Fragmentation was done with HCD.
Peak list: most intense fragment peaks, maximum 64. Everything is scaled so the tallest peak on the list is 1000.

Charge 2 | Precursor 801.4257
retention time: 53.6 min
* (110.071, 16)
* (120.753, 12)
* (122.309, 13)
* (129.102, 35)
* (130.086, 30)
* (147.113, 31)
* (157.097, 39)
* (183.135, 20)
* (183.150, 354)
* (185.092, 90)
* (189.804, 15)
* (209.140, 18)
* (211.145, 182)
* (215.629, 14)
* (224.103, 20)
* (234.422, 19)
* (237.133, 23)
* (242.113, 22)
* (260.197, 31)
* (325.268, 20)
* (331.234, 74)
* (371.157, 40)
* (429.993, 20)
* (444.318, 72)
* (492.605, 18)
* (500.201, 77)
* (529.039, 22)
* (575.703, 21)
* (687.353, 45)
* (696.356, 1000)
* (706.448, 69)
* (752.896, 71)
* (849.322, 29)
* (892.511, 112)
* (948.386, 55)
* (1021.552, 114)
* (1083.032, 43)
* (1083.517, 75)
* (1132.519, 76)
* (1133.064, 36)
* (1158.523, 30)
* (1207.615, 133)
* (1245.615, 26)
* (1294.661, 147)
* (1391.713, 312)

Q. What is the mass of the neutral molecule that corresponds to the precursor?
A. The m/z less the proton mass (1.00728), all multiplied by 2, is 1600.837 Da.

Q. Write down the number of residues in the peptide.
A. 15 residues in total.

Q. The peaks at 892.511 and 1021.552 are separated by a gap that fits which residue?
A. Difference 129.041, in line with glutamate (E) (residue mass 129.043).

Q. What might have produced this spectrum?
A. {"PLPSGEEGEYVLALK": "almost certain"}

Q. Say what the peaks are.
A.
129.102	y1-H2O+
130.086	y1-NH3+
147.113	y1+
157.097	int. PS-CO
183.150	a2+
185.092	int. PS
211.145	b2+
224.103	int. PSG-H2O
242.113	int. PSG
260.197	y2+
331.234	y3+
371.157	int. PSGE
444.318	y4+
500.201	int. PSGEE
687.353	y13-H2O++
696.356	y13++
706.448	y6+
752.896	y14++
892.511	y8+
1021.552	y9+
1158.523	b11+
1207.615	y11+
1294.661	y12+
1391.713	y13+

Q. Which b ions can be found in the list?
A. b2 and b11.